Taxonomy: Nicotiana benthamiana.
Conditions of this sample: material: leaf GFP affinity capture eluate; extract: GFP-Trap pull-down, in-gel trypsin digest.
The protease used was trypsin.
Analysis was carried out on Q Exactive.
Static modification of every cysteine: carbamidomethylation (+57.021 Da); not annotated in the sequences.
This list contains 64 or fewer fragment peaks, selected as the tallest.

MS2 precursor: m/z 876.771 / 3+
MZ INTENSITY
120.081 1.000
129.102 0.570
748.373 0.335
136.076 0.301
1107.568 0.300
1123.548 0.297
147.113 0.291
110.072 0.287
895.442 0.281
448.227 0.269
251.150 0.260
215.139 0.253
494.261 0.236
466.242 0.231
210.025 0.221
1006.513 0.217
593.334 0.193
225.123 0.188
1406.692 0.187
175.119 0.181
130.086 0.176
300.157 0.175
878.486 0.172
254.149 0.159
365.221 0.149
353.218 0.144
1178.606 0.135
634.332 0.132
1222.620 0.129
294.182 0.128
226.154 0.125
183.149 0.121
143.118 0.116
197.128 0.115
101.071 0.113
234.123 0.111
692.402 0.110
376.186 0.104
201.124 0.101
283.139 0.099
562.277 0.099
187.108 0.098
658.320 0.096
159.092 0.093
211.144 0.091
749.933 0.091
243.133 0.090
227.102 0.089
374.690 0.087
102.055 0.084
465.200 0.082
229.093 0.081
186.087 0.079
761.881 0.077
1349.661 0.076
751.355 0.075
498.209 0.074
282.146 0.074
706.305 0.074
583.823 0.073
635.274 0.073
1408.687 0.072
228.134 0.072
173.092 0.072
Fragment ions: [(101.07, "immonium Q"), (102.06, "immonium E"), (110.07, "immonium H"), (120.08, "immonium F"), (129.10, "y1-H2O"), (130.09, "y1-NH3"), (147.11, "y1"), (173.09, "internal-AT"), (186.09, "internal-AN"), (228.13, "internal-QV"), (229.09, "internal-GGN"), (251.15, "b2"), (282.15, "b6^2"), (283.14, "internal-PAN"), (294.18, "y2"), (300.16, "internal-VEA"), (365.22, "y3"), (374.69, "b8^2"), (376.19, "internal-FLD"), (448.23, "b9^2"), (466.24, "b5"), (494.26, "y4"), (562.28, "b11^2"), (593.33, "y5"), (634.33, "b7"), (658.32, "internal-PANFLD"), (692.40, "y6"), (748.37, "b8"), (895.44, "b9"), (1006.51, "y9"), (1107.57, "y10"), (1123.55, "b11"), (1178.61, "y11"), (1222.62, "b12"), (1349.66, "y13"), (1406.69, "y14")]
Proposed sequence: LHGGTPANFLDVGGNATEGQVVEAFK (prob. 99%)
Modified residues: none
Formula: C116H178N32O38
Explained intensity: 68%
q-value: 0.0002